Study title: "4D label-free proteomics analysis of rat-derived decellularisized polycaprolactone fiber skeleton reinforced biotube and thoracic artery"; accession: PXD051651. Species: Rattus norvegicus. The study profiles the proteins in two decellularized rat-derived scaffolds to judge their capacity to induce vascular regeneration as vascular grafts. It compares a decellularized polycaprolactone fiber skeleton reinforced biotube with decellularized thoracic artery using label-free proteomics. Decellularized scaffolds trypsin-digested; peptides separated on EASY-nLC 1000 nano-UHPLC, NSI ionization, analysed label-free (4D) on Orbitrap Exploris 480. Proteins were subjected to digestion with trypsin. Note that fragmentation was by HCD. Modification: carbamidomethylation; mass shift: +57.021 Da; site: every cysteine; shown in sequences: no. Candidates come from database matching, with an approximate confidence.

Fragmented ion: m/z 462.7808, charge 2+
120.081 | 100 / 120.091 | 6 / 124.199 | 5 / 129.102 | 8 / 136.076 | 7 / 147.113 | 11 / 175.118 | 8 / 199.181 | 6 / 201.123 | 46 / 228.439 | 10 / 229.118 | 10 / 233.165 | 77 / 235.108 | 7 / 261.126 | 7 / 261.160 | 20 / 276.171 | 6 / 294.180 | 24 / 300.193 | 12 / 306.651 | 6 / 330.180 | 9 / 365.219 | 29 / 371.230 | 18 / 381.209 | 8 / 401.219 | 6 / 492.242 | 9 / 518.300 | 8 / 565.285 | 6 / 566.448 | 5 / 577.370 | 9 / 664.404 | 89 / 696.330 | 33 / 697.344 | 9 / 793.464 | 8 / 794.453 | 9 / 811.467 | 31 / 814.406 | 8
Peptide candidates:
#1 LFSLVAFK [high, 99%]
Molecular formula: C47H73N9O10
Monoisotopic mass: 923.5480 Da
Precursor mass error: -1.1 ppm
Bond coverage: 6 of 7
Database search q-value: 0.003
Precursor neutral mass: 923.547 Da
Fragment assignments: 120.081 Imm-F; 129.102 y1-H2O+; 147.113 y1+; 201.123 SL internal; 233.165 a2+; 235.108 FS internal; 261.160 b2+; 276.171 y2-H2O+; 294.180 y2+; 300.193 SLV internal; 330.180 b3-H2O+; 365.219 y3+; 371.230 SLVA internal; 577.370 y5+; 664.404 y6+; 793.464 y7-H2O+; 794.453 y7-NH3+; 811.467 y7+